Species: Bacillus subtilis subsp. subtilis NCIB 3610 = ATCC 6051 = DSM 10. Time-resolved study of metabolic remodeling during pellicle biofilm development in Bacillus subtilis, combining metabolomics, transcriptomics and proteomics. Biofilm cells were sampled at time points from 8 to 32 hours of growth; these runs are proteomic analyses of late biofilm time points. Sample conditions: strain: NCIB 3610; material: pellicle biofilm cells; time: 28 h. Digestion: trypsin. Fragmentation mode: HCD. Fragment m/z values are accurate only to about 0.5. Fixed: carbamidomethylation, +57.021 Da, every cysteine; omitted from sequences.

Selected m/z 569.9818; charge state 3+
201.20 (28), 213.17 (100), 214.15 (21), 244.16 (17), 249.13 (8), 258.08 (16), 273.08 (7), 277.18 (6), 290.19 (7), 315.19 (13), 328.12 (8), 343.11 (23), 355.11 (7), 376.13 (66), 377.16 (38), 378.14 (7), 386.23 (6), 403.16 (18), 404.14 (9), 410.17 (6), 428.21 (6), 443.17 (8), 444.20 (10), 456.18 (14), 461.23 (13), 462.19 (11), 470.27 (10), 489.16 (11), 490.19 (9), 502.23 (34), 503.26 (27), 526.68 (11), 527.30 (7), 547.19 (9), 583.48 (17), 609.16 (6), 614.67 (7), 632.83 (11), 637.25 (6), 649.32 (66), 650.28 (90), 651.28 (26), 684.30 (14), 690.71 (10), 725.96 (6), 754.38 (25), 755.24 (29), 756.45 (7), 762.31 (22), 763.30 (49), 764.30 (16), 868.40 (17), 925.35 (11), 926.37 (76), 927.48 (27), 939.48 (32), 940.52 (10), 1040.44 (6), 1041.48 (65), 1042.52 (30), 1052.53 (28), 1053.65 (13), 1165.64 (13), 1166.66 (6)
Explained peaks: 258.08 is b3, 290.19 is y8(3+), 376.13 is b8-18(2+), 428.21 is y4-18, 444.20 is b5, 470.27 is y9(2+), 526.68 is y10(2+), 547.19 is y5, 583.48 is y11(2+), 632.83 is y12(2+), 684.30 is y6, 690.71 is y13(2+), 725.96 is y14(2+), 754.38 is y15(2+), 755.24 is y7, 868.40 is y8, 939.48 is y9, 940.52 is y9 13C, 1052.53 is y10, 1053.65 is y10 13C, 1165.64 is y11, 1166.66 is y11 13C
Top candidate: AEGADVIIALAHTGIEK, probability 0.99
Molecular formula: C75H126N20O25
Protein: Trifunctional nucleotide phosphoesterase protein YfkN (yfkN, O34313)
Organism: Bacillus subtilis
Residues whose order the peaks leave open: A1-E2, T13-K17